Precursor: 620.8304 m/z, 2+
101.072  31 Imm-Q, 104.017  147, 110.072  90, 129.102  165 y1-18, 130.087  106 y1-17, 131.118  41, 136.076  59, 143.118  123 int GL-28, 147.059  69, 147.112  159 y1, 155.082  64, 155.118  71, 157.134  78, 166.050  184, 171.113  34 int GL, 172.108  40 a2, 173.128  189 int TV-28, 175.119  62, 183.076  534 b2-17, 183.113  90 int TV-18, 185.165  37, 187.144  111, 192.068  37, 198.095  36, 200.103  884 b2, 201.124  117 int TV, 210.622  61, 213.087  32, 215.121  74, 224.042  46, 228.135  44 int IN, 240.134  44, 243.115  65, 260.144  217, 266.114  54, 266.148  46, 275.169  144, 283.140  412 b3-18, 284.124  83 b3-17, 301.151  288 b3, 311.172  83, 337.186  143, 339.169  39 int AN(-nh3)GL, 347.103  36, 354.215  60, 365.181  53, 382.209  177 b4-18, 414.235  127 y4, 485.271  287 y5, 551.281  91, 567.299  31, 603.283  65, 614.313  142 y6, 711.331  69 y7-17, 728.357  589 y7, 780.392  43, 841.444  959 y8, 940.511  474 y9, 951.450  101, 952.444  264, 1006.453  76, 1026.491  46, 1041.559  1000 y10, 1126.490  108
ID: AQTVINEAN(-nh3)GLK (70%)
Neutral mass: 1239.646 Da

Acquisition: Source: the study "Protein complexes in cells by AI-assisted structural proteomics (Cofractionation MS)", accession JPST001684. This one is from Bacillus subtilis subsp. subtilis str. 168. The digesting enzyme was trypsin. MS instrument: Q Exactive.